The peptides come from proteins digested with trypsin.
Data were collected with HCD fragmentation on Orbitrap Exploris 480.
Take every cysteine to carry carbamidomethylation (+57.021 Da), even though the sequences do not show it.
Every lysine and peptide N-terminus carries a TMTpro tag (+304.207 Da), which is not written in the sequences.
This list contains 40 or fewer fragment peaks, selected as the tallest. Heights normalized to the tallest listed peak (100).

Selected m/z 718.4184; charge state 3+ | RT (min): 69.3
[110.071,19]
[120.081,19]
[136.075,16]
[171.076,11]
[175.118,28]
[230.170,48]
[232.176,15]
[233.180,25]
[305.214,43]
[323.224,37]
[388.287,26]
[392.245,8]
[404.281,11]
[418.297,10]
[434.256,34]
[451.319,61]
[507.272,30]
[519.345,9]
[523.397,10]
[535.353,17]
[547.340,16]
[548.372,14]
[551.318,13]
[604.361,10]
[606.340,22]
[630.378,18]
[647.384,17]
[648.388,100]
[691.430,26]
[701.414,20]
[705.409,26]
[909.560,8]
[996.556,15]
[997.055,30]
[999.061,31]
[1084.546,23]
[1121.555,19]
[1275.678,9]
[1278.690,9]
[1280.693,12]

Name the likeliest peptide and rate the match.
SDVVYTDWKK
Est. probability: 0.99
Not ruled out: nothing close

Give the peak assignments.
136.08 -> imm. Y, 305.21 -> intact tag, 392.25 -> b1, 451.32 -> y1, 507.27 -> b2, 535.35 -> y3 2+, 606.34 -> b3, 705.41 -> b4, 1084.55 -> b7

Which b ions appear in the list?
b1, b2, b3, b4 and b7.

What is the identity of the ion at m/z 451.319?
m/z 451.319 is identified as y1, representing the last residue (K), charge 1+.

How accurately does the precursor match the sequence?
Expected m/z 718.4189; deviation -0.8 ppm.